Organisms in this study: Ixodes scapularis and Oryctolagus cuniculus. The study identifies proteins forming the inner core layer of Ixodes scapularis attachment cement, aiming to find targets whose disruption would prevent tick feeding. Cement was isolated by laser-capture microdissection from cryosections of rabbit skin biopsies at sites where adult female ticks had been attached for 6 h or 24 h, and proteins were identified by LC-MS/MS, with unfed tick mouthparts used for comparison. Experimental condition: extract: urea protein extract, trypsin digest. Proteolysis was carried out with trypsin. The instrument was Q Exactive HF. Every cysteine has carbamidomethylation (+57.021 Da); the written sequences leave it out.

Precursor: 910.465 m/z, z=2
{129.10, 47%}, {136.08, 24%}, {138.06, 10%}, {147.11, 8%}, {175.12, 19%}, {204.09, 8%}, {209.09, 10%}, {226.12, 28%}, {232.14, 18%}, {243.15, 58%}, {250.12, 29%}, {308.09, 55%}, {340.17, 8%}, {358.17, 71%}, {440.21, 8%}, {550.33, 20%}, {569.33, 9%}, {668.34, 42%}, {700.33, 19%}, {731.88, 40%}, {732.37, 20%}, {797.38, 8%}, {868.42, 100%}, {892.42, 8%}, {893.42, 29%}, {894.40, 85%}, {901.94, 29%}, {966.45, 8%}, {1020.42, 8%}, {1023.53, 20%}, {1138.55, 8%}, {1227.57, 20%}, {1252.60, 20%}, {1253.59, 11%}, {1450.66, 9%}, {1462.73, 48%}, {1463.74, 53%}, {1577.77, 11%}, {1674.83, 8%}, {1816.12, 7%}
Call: NKDPLNDCVVDQFKK
How sure: secure, 99%
Mods: only the fixed ones
Formula: C78H126N22O26S
Calculated mass: 1818.8934 Da
Explained intensity: 41%
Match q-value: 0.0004
Measured neutral mass: 1818.915 Da
Stretches of unproven order: N1-K2, P4-L5, C8-D11, Q12-K14
Assignments:
{129.10, 47%} [y1-H2O+], {136.08, 24%} [none], {138.06, 10%} [none], {147.11, 8%} [y1+], {175.12, 19%} [none], {204.09, 8%} [none], {209.09, 10%} [none], {226.12, 28%} [b2-NH3+], {232.14, 18%} [none], {243.15, 58%} [none], {250.12, 29%} [none], {308.09, 55%} [none], {340.17, 8%} [b3-H2O+], {358.17, 71%} [b3+], {440.21, 8%} [internal DPLN], {550.33, 20%} [y4+], {569.33, 9%} [none], {668.34, 42%} [none], {700.33, 19%} [none], {731.88, 40%} [y12++], {732.37, 20%} [none], {797.38, 8%} [b7+], {868.42, 100%} [none], {892.42, 8%} [none], {893.42, 29%} [none], {894.40, 85%} [none], {901.94, 29%} [precursor-NH3++], {966.45, 8%} [none], {1020.42, 8%} [none], {1023.53, 20%} [y8+], {1138.55, 8%} [y9+], {1227.57, 20%} [none], {1252.60, 20%} [y10+], {1253.59, 11%} [none], {1450.66, 9%} [none], {1462.73, 48%} [y12+], {1463.74, 53%} [y12+ M+1], {1577.77, 11%} [y13+], {1674.83, 8%} [none], {1816.12, 7%} [none]